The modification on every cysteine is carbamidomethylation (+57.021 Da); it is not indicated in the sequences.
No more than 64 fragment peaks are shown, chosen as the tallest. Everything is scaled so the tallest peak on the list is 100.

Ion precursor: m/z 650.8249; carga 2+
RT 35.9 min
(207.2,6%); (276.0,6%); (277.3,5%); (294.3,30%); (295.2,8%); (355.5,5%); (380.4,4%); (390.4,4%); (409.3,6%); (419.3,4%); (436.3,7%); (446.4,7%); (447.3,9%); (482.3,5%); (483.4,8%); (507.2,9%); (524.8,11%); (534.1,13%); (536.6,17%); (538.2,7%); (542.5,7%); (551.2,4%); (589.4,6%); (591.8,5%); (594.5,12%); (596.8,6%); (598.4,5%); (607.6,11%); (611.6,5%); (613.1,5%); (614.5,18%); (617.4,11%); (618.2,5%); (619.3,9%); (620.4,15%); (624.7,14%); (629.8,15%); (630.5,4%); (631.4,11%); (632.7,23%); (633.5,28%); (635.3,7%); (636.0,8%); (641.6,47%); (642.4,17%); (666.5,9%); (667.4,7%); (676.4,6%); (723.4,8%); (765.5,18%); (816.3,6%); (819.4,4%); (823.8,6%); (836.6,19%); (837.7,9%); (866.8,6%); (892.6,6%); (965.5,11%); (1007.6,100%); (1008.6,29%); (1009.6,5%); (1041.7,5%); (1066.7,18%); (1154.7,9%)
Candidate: SFTEAVKEDFK
Assignment confidence: 0.99
Formula: C59H89N13O20; Mass error: +0.4 ppm; Precursor neutral mass: 1299.635 Da
Ions assigned: y2 at 294.3, y3 at 409.3, y5 at 666.5, y6 at 765.5, y7 at 836.6, y8 at 965.5, y8(2+) at 483.4, y9 at 1066.7, y9(2+) at 534.1, y10(2+) at 607.6, b6 at 635.3, b8 at 892.6, b9 at 1007.6, b10 at 1154.7, y2-NH3 at 277.3, b4-H2O at 447.3, b6-H2O at 617.4, a2 at 207.2, precursor-H2O(2+) at 641.6, y7 isotope at 837.7, b9 isotope at 1008.6

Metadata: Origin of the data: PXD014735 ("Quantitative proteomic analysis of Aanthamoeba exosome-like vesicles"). The sample was taken from Acanthamoeba castellanii. Recorded for this sample: strain: ATCC 30010; material: extracellular vesicles from culture supernatant; medium: PYG medium (proteose peptone yeast extract glucose); extract: exosome-like vesicle protein, trypsin digest, desalted. The enzyme used for digestion was trypsin. How were the spectra acquired? On LTQ Orbitrap, using CID. Fragment tolerance: 0.5 m/z.